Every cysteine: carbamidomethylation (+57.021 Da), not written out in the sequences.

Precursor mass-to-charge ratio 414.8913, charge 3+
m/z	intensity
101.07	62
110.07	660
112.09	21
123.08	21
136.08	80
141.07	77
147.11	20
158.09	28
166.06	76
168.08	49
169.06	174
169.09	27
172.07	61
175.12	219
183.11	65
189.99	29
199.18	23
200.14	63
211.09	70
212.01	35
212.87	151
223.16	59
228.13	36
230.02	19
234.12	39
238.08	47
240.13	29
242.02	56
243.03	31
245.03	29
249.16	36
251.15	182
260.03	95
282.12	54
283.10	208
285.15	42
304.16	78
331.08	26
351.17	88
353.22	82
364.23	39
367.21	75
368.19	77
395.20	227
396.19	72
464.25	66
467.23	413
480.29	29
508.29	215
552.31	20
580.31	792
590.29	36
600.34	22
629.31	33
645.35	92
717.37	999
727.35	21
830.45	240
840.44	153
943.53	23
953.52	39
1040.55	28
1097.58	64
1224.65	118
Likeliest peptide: QGNIIHLYER - almost certain
PTMs: none
Chemical formula: C55H87N17O16
Precursor error: +0.3 ppm
Cleavages seen: 7 of 9
Observed mass: 1241.652 Da
Matched peaks:
- y1, 175.12
- y2, 304.16
- y3, 467.23
- y4, 580.31
- y5, 717.37
- y6, 830.45
- y7, 943.53
- y8-NH3, 1040.55
- y9-NH3, 1097.58
- b2-H2O, 168.08
- b2-NH3, 169.06
- b3-H2O, 282.12
- b3-NH3, 283.10
- b4-H2O, 395.20
- b4-NH3, 396.19
- b5-H2O, 508.29
- b6-H2O, 645.35
- a1, 101.07
- a2, 158.09
- internal GN, 172.07
- internal NI-CO, 200.14
- internal IH-CO, 223.16
- internal NI, 228.13
- internal IH, 251.15
- internal GNI, 285.15
- internal IIH, 364.23
- immonium H, 110.07
- immonium R-NH3, 112.09
- immonium Y, 136.08

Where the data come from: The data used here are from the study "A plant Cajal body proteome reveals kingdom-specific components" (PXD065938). organism=Nicotiana benthamiana. Sample conditions: material: leaf; extract: streptavidin-enriched biotinylated proteins; treatment: biotin labelling; method: Q Exactive HF, top7; pooled peak list. The protein sample was treated with trypsin for digestion. Charge deconvolution was applied to those fragments whose charge was readable.